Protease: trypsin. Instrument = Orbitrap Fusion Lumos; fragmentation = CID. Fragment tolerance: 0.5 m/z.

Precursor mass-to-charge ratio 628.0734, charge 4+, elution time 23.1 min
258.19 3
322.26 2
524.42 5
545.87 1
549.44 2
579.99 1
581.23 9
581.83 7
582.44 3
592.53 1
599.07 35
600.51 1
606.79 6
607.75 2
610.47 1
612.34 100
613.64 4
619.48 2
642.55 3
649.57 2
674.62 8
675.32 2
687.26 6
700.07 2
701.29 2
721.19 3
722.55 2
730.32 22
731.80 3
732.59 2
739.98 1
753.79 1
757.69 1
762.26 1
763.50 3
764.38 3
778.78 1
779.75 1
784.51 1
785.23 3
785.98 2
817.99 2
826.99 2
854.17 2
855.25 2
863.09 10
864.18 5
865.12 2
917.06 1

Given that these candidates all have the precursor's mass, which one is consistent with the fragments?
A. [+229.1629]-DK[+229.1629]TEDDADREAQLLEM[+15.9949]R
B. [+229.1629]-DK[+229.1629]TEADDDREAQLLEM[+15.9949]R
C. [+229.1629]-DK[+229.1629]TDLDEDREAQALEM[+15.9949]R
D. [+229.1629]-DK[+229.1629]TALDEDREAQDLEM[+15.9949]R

A
In terms of matched b and y ions, the counts are 13 for A, 11 for B, 9 for C and 11 for D.

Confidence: 99%
Explained peaks:
581.23  y9 2+
731.80  y12 2+
854.17  y14 2+
524.42  b5 2+
730.32  b15 3+